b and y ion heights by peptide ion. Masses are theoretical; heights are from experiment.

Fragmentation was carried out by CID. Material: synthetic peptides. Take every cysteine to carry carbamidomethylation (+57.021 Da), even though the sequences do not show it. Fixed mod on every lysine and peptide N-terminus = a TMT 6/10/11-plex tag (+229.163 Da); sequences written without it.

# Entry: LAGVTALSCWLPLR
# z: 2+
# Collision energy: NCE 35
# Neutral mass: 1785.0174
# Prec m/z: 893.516
Peak|m/z|RA|assignment
1|343.254|47|b1
2|385.256|25|y3
3|414.291|41|b2
4|471.313|56|b3
5|498.340|13|y4
6|522.787|1|y8(2+)
7|570.381|49|b4
8|671.429|32|b5
9|684.419|13|y5
10|742.466|42|b6
11|844.450|18|y6
12|855.550|42|b7
13|931.482|53|y7
14|942.582|18|b8
15|1044.566|36|y8
16|1102.613|16|b9
17|1115.603|41|y9
18|1216.651|100|y10
19|1288.692|19|b10
20|1315.719|18|y11
21|1372.741|70|y12
22|1401.776|43|b11
23|1443.778|86|y13
24|1611.913|9|b13
END

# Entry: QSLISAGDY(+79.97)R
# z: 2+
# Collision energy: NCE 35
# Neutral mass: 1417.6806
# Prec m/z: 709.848
Peak|m/z|RA|assignment
1|358.229|10|b1
2|418.149|91|y2
3|445.261|6|b2
4|531.237|1|y9(2+)
5|533.176|1|y3
6|558.345|13|b3
7|590.197|5|y4
8|661.234|74|y5
9|671.429|27|b4
10|748.266|14|y6
11|758.461|9|b5
12|829.498|6|b6
13|861.350|8|y7
14|886.520|3|b7
15|974.434|4|y8
16|1001.547|100|b8
17|1061.466|11|y9
18|1244.576|4|b9
END

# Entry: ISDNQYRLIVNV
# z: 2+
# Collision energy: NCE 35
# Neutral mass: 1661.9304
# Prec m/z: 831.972
Peak|m/z|RA|assignment
1|331.198|2|y3
2|343.254|33|b1
3|430.286|7|b2
4|444.282|4|y4
5|545.313|100|b3
6|553.793|20|b7(2+)
7|557.366|2|y5
8|610.335|25|b8(2+)
9|659.356|8|b4
10|660.849|14|y11(2+)
11|666.877|69|b9(2+)
12|713.467|13|y6
13|716.411|74|b10(2+)
14|773.433|80|b11(2+)
15|787.415|23|b5
16|876.530|7|y7
17|950.478|6|b6
18|1004.589|6|y8
19|1106.579|4|b7
20|1118.632|94|y9
21|1219.663|2|b8
22|1233.659|6|y10
23|1320.691|32|y11
24|1332.747|8|b9
25|1431.816|6|b10
END

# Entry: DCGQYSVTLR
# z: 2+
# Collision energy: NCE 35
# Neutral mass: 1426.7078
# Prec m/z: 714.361
Peak|m/z|RA|assignment
1|288.203|11|y2
2|345.197|65|b1
3|389.251|15|y3
4|462.251|19|y8(2+)
5|488.319|15|y4
6|505.228|28|b2
7|562.249|40|b3
8|575.351|21|y5
9|690.308|86|b4
10|738.414|25|y6
11|853.371|61|b5
12|866.473|15|y7
13|923.495|58|y8
14|940.403|56|b6
15|1039.472|62|b7
16|1083.525|100|y9
17|1140.519|55|b8
18|1253.603|35|b9
END

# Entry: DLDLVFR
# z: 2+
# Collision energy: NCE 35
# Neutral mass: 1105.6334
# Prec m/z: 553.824
Peak|m/z|RA|assignment
1|175.119|6|y1
2|322.187|3|y2
3|345.197|13|b1
4|421.256|2|y3
5|458.281|5|b2
6|534.340|100|y4
7|573.308|98|b3
8|649.367|4|y5
9|686.392|21|b4
10|762.451|16|y6
11|785.461|42|b5
12|932.529|16|b6
END